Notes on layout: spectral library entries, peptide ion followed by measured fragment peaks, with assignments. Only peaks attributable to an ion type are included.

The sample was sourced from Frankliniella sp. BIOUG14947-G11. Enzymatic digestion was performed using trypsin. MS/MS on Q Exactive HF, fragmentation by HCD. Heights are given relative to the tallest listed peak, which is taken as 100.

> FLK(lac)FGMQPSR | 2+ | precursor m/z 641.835
120.0808	42	imm F
175.1185	6	y1
233.1645	38	a2
261.1595	10	b2
314.2066	5	int LK(lac)
320.1967	10	int K(lac)F-CO
342.1774	5	y3-NH3
348.1916	7	int K(lac)F
359.2031	31	y3
405.2142	4	int K(lac)FG
461.2748	39	b3
487.2624	7	y4
511.7588	18	y8^2
568.3042	5	y9^2
618.3022	9	y5
675.3232	58	y6
822.3916	100	y7
1022.5070	58	y8
Match probability: 90%

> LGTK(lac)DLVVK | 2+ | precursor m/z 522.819
129.1021	28	y1-H2O
130.0863	29	y1-NH3
147.1127	56	y1
171.1124	19	b2
228.1689	15	y2-H2O
246.1803	31	y2
345.2493	14	y3
437.7655	38	y7^2
457.2692	53	y8-H2O^2
458.3308	15	y4
513.8111	49	precursor-H2O^2
528.3028	12	int K(lac)DLV
569.2908	14	b5-H2O
573.3586	38	y5
587.3008	16	b5
682.3670	13	b6-H2O
773.4739	29	y6
781.4407	21	b7-H2O
874.5196	29	y7
913.5372	20	y8-H2O
931.5458	100	y8
Match probability: 90%